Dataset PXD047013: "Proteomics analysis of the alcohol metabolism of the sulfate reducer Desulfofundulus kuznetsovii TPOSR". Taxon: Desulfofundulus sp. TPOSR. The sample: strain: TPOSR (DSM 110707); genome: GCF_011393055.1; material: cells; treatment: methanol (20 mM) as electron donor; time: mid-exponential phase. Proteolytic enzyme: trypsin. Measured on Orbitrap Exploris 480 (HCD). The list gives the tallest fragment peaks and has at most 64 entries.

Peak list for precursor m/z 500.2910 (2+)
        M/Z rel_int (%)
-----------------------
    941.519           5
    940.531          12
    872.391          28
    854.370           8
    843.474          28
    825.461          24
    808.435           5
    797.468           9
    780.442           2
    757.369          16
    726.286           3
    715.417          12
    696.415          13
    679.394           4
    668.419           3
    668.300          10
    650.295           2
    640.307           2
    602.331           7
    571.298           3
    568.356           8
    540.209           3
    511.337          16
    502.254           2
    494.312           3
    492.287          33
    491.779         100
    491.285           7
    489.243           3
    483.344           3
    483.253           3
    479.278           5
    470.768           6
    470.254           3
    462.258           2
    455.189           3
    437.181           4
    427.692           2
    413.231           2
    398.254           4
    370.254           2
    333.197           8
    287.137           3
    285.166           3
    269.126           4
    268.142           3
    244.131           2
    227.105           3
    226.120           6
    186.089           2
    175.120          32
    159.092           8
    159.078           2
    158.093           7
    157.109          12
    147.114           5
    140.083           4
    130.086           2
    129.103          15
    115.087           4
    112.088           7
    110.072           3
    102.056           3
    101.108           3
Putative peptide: RQLLGQER - 0.99
Modified residues: none | Precursor error: +5.3 ppm | Share of listed intensity explained: 59% | Bond coverage: 7 of 7 | Measured neutral mass: 998.567 Da | Cleavage: one end was not made by the enzyme | Order taken from the database: none
Peak identities: 491.78: prec-NH3++, 175.12: y1, 843.47: y7, 825.46: b7, 511.34: b4, 696.42: b6, 715.42: y6, 157.11: y1-H2O, 797.47: a7, 568.36: b5, 602.33: y5, 491.29: prec-H2O++, 112.09: R-NH3 immonium, 158.09: y1-NH3, 808.44: b7-NH3, 398.25: b3, 679.39: b6-NH3, 287.14: y2-NH3, 489.24: y4, 102.06: E immonium, 494.31: b4-NH3, 483.34: a4, 668.42: a6, 285.17: b2, 268.14: b2-NH3, 370.25: a3, 413.23: b7++, 186.09: int. GQ